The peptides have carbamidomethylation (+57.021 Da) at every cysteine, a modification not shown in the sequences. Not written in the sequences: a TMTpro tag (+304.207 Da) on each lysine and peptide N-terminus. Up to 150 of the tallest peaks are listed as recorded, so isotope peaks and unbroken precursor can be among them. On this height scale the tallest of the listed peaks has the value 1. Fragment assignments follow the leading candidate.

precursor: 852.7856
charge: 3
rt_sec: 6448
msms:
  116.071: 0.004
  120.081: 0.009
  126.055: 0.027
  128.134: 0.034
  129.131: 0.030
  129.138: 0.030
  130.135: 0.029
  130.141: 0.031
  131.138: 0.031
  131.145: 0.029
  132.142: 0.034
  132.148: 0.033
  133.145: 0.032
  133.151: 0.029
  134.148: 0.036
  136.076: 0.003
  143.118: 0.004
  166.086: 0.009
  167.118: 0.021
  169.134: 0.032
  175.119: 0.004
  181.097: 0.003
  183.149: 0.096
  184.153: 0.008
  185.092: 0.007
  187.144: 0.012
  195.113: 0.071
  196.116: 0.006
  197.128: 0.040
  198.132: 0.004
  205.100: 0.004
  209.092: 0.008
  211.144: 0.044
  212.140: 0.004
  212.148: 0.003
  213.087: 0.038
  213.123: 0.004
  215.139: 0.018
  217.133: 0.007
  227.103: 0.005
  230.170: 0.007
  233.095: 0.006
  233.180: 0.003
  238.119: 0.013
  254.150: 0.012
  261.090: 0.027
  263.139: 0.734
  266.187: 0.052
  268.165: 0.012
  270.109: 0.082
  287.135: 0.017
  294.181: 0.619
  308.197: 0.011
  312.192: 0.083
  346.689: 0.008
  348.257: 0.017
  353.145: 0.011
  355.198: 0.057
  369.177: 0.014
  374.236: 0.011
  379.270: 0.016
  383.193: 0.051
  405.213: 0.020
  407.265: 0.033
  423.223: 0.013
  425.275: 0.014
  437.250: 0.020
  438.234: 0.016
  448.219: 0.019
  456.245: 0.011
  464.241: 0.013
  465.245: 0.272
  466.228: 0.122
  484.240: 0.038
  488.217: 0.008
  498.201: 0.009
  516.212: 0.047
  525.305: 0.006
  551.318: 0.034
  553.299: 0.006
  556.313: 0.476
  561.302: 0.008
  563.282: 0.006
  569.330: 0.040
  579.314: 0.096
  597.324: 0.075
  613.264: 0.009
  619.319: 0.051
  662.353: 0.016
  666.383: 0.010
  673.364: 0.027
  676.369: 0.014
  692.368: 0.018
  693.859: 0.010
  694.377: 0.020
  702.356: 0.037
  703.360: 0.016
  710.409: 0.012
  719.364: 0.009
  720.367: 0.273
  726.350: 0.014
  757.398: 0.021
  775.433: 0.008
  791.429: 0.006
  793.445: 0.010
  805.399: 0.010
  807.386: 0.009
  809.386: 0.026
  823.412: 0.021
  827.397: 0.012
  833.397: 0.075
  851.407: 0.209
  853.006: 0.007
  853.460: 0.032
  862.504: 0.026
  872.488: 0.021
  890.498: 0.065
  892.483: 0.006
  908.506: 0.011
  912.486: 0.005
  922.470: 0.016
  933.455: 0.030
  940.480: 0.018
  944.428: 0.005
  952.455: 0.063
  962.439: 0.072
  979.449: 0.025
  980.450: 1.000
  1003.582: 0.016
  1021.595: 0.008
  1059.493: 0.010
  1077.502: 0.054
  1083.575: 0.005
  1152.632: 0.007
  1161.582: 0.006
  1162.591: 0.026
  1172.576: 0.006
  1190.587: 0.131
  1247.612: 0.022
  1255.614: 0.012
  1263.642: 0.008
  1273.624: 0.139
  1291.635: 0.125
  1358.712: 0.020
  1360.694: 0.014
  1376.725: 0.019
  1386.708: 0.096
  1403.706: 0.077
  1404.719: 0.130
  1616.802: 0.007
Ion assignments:
b6 980.450
y2 263.139
internal-PPV 294.181
y5 556.313
b4 720.367
b1 465.245
b9-H2O 1273.624
b8 1190.587
b10 1404.719
b9 1291.635
b10-H2O 1386.708
internal-PI-CO 183.149
internal-PIT 312.192
internal-PDG 270.109
internal-PDGLTL 597.324
b5-H2O 833.397
b6-H2O 962.439
internal-PP 195.113
a6 952.455
b7 1077.502
internal-LPDG 383.193
b3 619.319
internal-PGTME 516.212
internal-PI 211.144
internal-PV 197.128
internal-PD 213.087
internal-PDGLT 484.240
b4-H2O 702.356
tag reporter 134.148
tag reporter 128.134
tag reporter 132.142
tag reporter 132.148
internal-LPPV 407.265
internal-PV-CO 169.134
tag reporter 133.145
tag reporter 131.138
tag reporter 130.141
tag reporter 129.138
tag reporter 129.131
tag reporter 133.151
tag reporter 130.135
tag reporter 131.145
internal-ME 261.090
a8 1162.591
internal-PP-CO 167.118
a1 437.250
a10 1376.725
internal-IT 215.139
a4 692.368
b4-H2O M+1 703.360
internal-PITL 425.275
internal-IT-CO 187.144
internal-LPP 308.197
b7-H2O 1059.493
internal-PGTMEP 613.264
y1 166.086
imm. F 120.081
internal-EP-H2O 209.092
internal-PI-CO M+1 184.153
a9 1263.642
b12 1616.802
internal-PD-CO 185.092
y11 1152.632
b8-H2O 1172.576
internal-TM 233.095
internal-PP M+1 196.116
internal-EP 227.103
internal-PV M+1 198.132
internal-TM-CO 205.100
internal-PI M+1 212.148
Hits: {"CPGTMEPITLPDGLTLPPVPF": "99%"}
PTMs: only the fixed ones
Chemical formula: C111[13C]7H187N23[15N]2O33S2
Monoisotopic mass: 2555.3340 Da
Matched intensity: 78%
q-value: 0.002
Measured neutral mass: 2555.335 Da
Cleavage: one end was not made by the enzyme
Stretches of unproven order: P2-G3, M5-E6, P11-D12, G13-L16, P17-V19

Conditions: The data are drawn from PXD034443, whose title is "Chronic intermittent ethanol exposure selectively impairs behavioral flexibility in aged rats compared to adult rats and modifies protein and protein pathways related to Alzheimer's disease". Organism: Rattus norvegicus. Recorded for this sample: material: hippocampus; time: aged (70 weeks old at start); tmt mix: ethanol gavage and water gavage rats; fraction: 17. Enzyme used for proteolysis: trypsin. The experiment used Q Exactive HF as its mass spectrometer.